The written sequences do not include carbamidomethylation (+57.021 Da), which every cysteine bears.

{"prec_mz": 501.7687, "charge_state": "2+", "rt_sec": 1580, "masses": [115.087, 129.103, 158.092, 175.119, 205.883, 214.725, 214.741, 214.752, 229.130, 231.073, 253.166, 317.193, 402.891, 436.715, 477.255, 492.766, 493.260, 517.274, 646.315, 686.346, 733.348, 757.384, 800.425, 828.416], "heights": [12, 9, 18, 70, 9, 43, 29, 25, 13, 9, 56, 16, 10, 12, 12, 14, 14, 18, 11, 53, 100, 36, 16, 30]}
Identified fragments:
  175.119 y1 +R
  317.193 y3 +AA
  517.274 y5 +AE
  646.315 y6 +E
  733.348 y7 +S
  686.346 b6
  757.384 b7 +A
  828.416 b8 +A
  158.092 y1-17
  229.130 y2-17
  436.715 y8-17(2+)
  253.166 b2-17
  800.425 a8
  492.766 precursor-18(2+)
  493.260 precursor-17(2+)
Possible peptides:
#1 LRSEAEAAR (prob. 99%)
Mods: none
Elemental formula: C40H71N15O15
Theoretical neutral mass: 1001.5254 Da
Precursor error: -2.6 ppm
Share of listed intensity explained: 75%
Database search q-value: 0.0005
Source protein: Plectin (Plec, Q9QXS1)
Residues: 2224-2232
Observed mass: 1001.523 Da
Order taken from the database: L1-R2, A5-E6

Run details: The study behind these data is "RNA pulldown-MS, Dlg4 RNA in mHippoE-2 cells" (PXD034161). The material is from Mus musculus. Cleavage enzyme: trypsin. Measured on Q Exactive HF.